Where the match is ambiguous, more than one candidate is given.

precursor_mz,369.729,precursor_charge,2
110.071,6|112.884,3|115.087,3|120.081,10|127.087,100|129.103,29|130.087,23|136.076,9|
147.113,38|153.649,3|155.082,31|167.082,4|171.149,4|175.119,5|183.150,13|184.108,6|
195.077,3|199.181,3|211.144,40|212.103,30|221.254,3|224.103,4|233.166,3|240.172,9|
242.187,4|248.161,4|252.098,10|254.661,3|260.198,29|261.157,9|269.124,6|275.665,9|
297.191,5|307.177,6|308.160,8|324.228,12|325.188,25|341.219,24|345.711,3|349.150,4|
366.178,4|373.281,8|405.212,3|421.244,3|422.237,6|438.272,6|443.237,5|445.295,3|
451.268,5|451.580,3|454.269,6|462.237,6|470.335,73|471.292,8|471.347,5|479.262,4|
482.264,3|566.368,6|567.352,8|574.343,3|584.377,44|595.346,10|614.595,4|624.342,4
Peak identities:
127.087  a2
129.103  y1-18
130.087  y1-17
147.113  y1
155.082  b2
183.150  internal-PL-28
184.108  internal-PN-28
211.144  internal-PL
212.103  internal-PN
242.187  y2-18
252.098  b3-17
260.198  y2
269.124  b3
324.228  internal-PLI
325.188  internal-NPL
341.219  y6^2+
349.150  b4-17
366.178  b4
373.281  y3
438.272  internal-NPLI
451.268  a5
462.237  b5-17
470.335  y4
479.262  b5
567.352  y5-17
584.377  y5
Best candidate: GPNPLIK (prob. 99%)
Modified residues: none; Formula: C34H59N9O9; Monoisotopic mass: 737.4436 Da; Intensity explained: 75%; Bond coverage: 6 of 6; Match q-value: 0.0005; From protein: UTP--glucose-1-phosphate uridylyltransferase (UGP1, P32861); Location: 416-422; Protein's organism: Saccharomyces cerevisiae; Cleavage: one end was not made by the enzyme; Residues the ladder does not order: none

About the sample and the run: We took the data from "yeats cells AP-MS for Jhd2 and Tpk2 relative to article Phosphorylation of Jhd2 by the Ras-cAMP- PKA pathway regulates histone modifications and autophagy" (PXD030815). The sample material stems from Saccharomyces cerevisiae. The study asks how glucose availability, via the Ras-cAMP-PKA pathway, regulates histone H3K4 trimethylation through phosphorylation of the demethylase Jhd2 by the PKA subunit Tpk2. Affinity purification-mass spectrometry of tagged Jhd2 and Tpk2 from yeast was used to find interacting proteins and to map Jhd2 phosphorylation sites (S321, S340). Sample details: material: affinity-purified protein complexes from cell lysate; medium: YPD rich medium; time: grown to OD600 1.0; extract: anti-FLAG or IgG bead affinity purification, on-bead trypsin digest. Cleavage enzyme: trypsin. Acquired on Q Exactive HF with HCD.